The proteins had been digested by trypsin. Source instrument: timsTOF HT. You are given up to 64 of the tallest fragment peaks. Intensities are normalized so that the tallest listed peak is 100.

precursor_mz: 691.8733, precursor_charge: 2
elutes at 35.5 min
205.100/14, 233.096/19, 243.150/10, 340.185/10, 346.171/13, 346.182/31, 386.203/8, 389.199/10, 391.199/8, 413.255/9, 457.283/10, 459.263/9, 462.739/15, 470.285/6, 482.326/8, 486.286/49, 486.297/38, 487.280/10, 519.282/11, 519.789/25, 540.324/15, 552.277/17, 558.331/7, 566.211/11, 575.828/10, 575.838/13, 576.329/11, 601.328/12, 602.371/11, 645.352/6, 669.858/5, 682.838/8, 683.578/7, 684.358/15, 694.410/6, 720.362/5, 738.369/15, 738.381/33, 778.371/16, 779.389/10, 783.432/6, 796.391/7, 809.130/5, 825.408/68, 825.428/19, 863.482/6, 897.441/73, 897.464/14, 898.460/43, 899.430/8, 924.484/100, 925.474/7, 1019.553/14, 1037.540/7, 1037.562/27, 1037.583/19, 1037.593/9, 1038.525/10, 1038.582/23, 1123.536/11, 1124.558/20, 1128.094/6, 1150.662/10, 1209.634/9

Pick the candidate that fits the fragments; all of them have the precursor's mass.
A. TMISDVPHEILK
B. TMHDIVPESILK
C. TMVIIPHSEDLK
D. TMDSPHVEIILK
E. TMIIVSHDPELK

TMIIVSHDPELK, candidate E. How many b and y ions match? 7 for A, 4 for B, 6 for C, 4 for D and 17 for E.

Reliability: very strong
Peaks accounted for: 205.10 a2, 233.10 b2, 340.19 int(PEL), 346.18 b3, 457.28 int(MIIV), 459.26 b4, 462.74 y8++, 486.30 y4, 519.28 y9++, 540.32 b5-H2O, 558.33 b5, 575.83 y10++, 576.33 y10++ isotope, 601.33 y5, 645.35 b6, 720.36 y6-H2O, 738.38 y6, 825.41 y7, 897.44 b8, 924.48 y8, 1019.55 y9-H2O, 1037.56 y9, 1123.54 b10, 1150.66 y10